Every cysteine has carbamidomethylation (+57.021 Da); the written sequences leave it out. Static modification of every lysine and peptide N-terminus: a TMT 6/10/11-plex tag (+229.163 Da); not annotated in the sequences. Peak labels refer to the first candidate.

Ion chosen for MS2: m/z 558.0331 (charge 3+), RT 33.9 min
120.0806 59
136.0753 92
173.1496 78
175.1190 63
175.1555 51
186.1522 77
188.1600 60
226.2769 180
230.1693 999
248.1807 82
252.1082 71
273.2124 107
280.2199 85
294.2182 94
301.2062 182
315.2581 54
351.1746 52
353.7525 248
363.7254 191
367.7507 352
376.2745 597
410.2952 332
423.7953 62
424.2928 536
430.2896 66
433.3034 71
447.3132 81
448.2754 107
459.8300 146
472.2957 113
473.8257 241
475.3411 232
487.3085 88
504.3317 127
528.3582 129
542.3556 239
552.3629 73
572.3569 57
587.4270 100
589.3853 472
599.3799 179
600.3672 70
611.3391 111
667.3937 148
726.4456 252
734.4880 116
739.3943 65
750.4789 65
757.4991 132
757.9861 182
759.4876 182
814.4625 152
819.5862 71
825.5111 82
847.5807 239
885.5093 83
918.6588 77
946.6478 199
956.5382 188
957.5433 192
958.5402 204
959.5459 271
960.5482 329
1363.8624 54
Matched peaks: 376.2745 = y1 +K, 475.3411 = y2 +V, 589.3853 = y3 +N, 726.4456 = y4 +H, 363.7254 = y4²⁺, 825.5111 = y5 +V, 587.4270 = b1 +K, 294.2182 = b1²⁺, 734.4880 = b2 +F, 367.7507 = b2²⁺, 847.5807 = b3 +L, 424.2928 = b3²⁺, 946.6478 = b4 +V, 473.8257 = b4²⁺, 542.3556 = b5²⁺ +H, 599.3799 = b6²⁺ +N, 572.3569 = y3-NH3, 819.5862 = a3, 552.3629 = precursor-NH3³⁺, 252.1082 = internal-HN, 351.1746 = internal-VHN, 120.0806 = F immonium, 230.1693 = tag ion
Top hit: KFLVHNVK 99%
Theoretical neutral mass: 1671.0804 Da
Explained intensity: 51%
Backbone bonds with an ion: 7 of 7
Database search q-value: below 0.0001
Protein: Large ribosomal subunit protein eL32 (RPL32, P62910)
Organism: Homo sapiens
Stretches of unproven order: none

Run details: The sample was taken from Homo sapiens. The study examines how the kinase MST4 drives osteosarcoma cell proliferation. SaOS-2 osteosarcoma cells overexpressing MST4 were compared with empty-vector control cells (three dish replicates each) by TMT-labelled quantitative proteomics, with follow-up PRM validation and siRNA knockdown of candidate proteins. Sample details: strain: SaOS-2; material: osteosarcoma cells; tmt mix: MST4 overexpression and empty vector control, three replicates each. Digestion enzyme: trypsin. Instrument: Orbitrap Fusion (fragmentation by HCD).